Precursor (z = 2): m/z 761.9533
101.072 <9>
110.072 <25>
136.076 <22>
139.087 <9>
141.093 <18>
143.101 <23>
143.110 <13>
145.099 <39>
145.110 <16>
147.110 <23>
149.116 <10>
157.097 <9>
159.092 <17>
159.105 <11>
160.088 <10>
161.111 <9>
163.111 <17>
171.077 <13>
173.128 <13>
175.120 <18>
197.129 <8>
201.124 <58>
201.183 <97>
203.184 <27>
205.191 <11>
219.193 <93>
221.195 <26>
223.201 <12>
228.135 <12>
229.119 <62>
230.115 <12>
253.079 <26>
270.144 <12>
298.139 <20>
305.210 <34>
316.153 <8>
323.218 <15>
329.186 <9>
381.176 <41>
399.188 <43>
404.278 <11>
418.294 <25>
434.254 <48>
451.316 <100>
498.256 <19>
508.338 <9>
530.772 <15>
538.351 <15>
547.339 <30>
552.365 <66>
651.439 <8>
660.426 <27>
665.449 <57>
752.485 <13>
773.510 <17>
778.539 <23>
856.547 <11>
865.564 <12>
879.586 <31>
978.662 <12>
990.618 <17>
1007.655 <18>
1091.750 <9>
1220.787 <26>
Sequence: DLSTVQTLLTK[+304.2054] (almost certain, 99%)
Error: -0.0 ppm
Share of listed intensity explained: 34%
Bond coverage: 8 of 10
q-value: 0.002
Source protein: Spectrin alpha chain (C7M84_018870, A0A3R7LUE4)
Species: Penaeus vannamei
Observed mass: 1521.892 Da
Marked peaks:
y1	451.32
y2	552.37
b2	229.12
a2	201.12
y3	665.45
b4-18	399.19
y5	879.59
y4	778.54
b3-18	298.14
b5-18	498.26
y6	1007.66
y6-17	990.62
imm(Q)	101.07
b3	316.15

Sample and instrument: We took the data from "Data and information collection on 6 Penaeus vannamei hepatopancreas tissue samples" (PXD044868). The sample comes from Penaeus vannamei. Conditions of this sample: material: hepatopancreas; treatment: white spot syndrome virus infection; time: 12 h post infection. Enzyme used for proteolysis: trypsin. Source instrument: Q Exactive HF.